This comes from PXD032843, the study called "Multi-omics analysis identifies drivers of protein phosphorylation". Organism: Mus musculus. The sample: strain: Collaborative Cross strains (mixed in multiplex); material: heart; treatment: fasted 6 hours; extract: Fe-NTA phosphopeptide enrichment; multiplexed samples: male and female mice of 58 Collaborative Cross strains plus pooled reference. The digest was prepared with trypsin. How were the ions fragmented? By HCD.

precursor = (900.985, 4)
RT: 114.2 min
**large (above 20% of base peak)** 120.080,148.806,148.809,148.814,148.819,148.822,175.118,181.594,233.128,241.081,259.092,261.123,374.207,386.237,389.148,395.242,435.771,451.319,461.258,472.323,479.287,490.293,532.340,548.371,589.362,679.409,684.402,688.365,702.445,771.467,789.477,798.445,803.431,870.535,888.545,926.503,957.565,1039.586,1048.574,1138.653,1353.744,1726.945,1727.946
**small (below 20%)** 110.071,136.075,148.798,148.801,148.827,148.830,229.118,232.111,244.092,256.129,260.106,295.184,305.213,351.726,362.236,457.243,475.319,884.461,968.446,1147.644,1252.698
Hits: {"[TMTpro]-GQVLSVC[Carbamidomethyl]VEEENIIPYITNVLQNPDLALR": 0.99}
Modified residues: a TMTpro tag on the N-terminus and carbamidomethylation on C7
Intensity explained: 62%
Residues the ladder does not order: E9-I14, P15-I17, P24-D25, L26-L28
What each peak is: b4 at 702.445, b3 at 589.362, b2 at 490.293, y9 at 1039.586, b5 at 789.477, y8 at 926.503, y6 at 684.402, y4 at 472.323, y7 at 798.445, b5-H2O at 771.467, internal PY at 261.123, b6 at 888.545, y15 iso1 at 1727.946, b6-H2O at 870.535, y12 at 1353.744, b7 at 1048.574, internal PY-CO at 233.128, y1 at 175.118, internal EE at 259.092, internal IPY at 374.207, y15 at 1726.945, internal EE-H2O at 241.081, internal C[Carbamidomethyl]VE at 389.148, internal PYITNV at 688.365, y10 at 1138.653, internal VC[Carbamidomethyl] at 260.106, b1 at 362.236, internal VC[Carbamidomethyl]-CO at 232.111, y11 at 1252.698, cleaved tag at 305.213, immonium Y at 136.075, b8 at 1147.644, internal EN at 244.092, internal VE at 229.118